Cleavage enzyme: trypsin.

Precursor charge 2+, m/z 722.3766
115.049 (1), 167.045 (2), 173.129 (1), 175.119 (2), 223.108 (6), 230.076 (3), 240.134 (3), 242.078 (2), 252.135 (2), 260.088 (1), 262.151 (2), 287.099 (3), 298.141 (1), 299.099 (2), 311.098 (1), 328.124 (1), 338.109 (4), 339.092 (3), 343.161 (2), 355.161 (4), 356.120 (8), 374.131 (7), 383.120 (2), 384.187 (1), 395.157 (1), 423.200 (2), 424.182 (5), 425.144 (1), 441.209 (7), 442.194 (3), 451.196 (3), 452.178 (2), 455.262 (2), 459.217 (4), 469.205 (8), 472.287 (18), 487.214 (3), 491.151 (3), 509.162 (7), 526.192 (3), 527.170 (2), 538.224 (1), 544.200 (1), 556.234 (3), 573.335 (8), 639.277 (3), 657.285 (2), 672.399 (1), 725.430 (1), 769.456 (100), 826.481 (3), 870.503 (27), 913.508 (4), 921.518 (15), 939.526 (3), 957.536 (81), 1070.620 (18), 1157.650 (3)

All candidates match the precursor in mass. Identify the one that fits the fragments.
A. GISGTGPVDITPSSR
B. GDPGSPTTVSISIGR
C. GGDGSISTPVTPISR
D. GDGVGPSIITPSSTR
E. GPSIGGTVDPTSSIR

GGDGSISTPVTPISR, option C.

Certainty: 99%
Ion assignments:
y7: 769.46
y9: 957.54
y8: 870.50
y4: 472.29
y10: 1070.62
b5-H2O: 356.12
b6-H2O: 469.21
y5: 573.34
b5: 374.13
a6: 459.22
b3: 230.08
b4: 287.10
b6: 487.21
y9-H2O: 939.53
y11: 1157.65
b7-H2O: 556.23
y4-NH3: 455.26
y1: 175.12
b8-H2O: 657.29
DGS-H2O internal: 242.08
y2: 262.15
b2: 115.05
DGS internal: 260.09
y6: 672.40